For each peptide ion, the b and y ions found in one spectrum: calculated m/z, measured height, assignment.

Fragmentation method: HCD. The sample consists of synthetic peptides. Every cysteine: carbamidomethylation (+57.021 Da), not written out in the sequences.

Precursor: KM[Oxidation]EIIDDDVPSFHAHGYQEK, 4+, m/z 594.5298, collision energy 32
147.113 4 y1
276.155 3 y2
381.182 1 y6++
404.214 2 y3
405.180 2 b3
434.207 26 y11+++
485.230 6 y8++
488.718 2 b8++
518.264 17 b4
558.765 8 y9++
567.277 1 y4
602.281 16 y10++
624.299 9 y5
631.348 13 b5
650.807 100 y11++
700.341 4 y12++
746.375 5 b6
757.855 1 y13++
761.358 9 y6
815.368 2 y14++
832.395 9 y7
861.402 3 b7
872.882 3 y15++
969.454 4 y8
976.429 29 b8
1075.498 2 b9
1116.522 1 y9
1300.607 2 y11

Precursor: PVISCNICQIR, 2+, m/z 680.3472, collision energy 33
175.119 16 y1
197.128 100 b2
288.203 6 y2
310.213 14 b3
397.245 4 b4
416.262 5 y3
482.229 4 y7++
525.745 2 y8++
557.275 2 b5
576.292 22 y4
582.287 2 y9++
689.376 9 y5
784.402 2 b7
803.419 19 y6
963.450 24 y7
1050.482 97 y8
1163.566 83 y9
1262.634 13 y10

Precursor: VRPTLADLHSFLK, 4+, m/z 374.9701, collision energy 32
147.113 50 y1
227.642 2 b4++
256.177 50 b2
260.197 21 y2
284.184 2 b5++
316.182 36 y5++
353.230 4 b3
372.724 25 y6++
407.265 10 y3
430.237 19 y7++
454.277 100 b4
465.756 25 y8++
466.602 2 y12+++
494.297 43 y4
522.298 2 y9++
567.361 14 b5
631.356 35 y5
744.440 10 y6
753.425 1 b7
859.467 10 y7
930.504 8 y8